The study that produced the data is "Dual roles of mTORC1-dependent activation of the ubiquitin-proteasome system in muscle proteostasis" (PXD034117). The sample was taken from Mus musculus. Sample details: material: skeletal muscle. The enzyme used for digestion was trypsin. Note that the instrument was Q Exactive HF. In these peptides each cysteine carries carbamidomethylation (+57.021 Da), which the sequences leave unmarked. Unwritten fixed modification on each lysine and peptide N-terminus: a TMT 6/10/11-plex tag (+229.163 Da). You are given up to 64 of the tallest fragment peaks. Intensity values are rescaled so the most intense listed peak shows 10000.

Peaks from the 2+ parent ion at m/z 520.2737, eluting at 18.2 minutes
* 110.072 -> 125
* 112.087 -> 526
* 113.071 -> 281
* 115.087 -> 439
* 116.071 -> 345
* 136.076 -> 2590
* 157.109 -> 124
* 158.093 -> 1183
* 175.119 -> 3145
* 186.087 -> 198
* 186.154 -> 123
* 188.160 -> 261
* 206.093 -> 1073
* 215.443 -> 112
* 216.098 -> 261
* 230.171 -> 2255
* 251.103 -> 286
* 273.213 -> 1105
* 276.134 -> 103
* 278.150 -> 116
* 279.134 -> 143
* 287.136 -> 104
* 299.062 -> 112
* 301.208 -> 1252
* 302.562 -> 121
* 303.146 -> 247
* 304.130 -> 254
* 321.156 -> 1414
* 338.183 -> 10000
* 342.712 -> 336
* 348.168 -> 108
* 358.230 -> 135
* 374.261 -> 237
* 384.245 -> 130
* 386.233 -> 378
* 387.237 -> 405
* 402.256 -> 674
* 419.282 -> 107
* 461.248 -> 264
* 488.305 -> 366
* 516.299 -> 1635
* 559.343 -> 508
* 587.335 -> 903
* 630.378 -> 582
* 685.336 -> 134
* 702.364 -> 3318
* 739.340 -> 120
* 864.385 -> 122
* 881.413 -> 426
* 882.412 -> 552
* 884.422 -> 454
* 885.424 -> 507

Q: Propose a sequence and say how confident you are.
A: ATNADYR 0.99

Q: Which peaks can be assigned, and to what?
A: y1 = 175.119, y2 = 338.183, y6 = 739.340, b1 = 301.208, b2 = 402.256, b3 = 516.299, b4 = 587.335, b5 = 702.364, y1-H2O = 157.109, y1-NH3 = 158.093, y2-NH3 = 321.156, b2-H2O = 384.245, b5-NH3 = 685.336, a1 = 273.213, a2 = 374.261, a3 = 488.305, a4 = 559.343, int(NA) = 186.087, int(TN) = 216.098, int(TNA) = 287.136, imm R-NH3 = 112.087, imm Y = 136.076, whole tag = 230.171